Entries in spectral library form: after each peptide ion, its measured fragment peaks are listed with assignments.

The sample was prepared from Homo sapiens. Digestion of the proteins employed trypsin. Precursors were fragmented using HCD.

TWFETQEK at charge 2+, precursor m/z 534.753
mz 120.080, h 15, ion imm(F)
mz 129.066, h 35
mz 129.102, h 29, ion y1-H2O
mz 130.065, h 8
mz 130.086, h 7, ion y1-NH3
mz 132.080, h 23
mz 136.075, h 7
mz 147.112, h 15, ion y1
mz 149.074, h 6
mz 159.091, h 15, ion imm(W)
mz 170.060, h 6
mz 173.128, h 16
mz 175.119, h 11
mz 187.086, h 34
mz 196.144, h 5
mz 199.180, h 21
mz 201.123, h 5
mz 212.103, h 4, ion int(TQ-H2O)
mz 213.086, h 4
mz 216.134, h 4
mz 227.175, h 12
mz 230.113, h 13, ion int(TQ)
mz 234.145, h 7
mz 249.122, h 6, ion int(FE-CO)
mz 258.108, h 6, ion int(QE)
mz 258.144, h 10, ion y2-H2O
mz 260.139, h 100, ion a2
mz 276.155, h 15, ion y2
mz 277.118, h 22, ion int(FE)
mz 288.134, h 30, ion b2
mz 289.133, h 4
mz 292.078, h 5
mz 341.146, h 4, ion int(ETQ-H2O)
mz 359.155, h 10, ion int(ETQ)
mz 364.682, h 6
mz 377.182, h 4
mz 378.165, h 6, ion int(FET)
mz 386.202, h 8, ion y3-H2O
mz 387.186, h 13, ion y3-NH3
mz 395.192, h 4
mz 402.233, h 15
mz 404.214, h 6, ion y3
mz 425.534, h 7
mz 475.717, h 4, ion y7-NH3^2
mz 488.212, h 4
mz 505.260, h 31, ion y4
mz 506.224, h 4, ion int(FETQ)
mz 530.722, h 4
mz 544.321, h 6
mz 565.296, h 7
mz 616.293, h 9, ion y5-H2O
mz 631.303, h 13
mz 634.303, h 19, ion y5
mz 635.271, h 4
mz 637.800, h 5
mz 665.280, h 4
mz 693.318, h 5
mz 702.320, h 7
mz 712.408, h 10
mz 728.357, h 13
mz 763.359, h 6, ion y6-H2O
mz 781.371, h 72, ion y6
mz 841.451, h 7
mz 967.462, h 5
Match probability: 0.99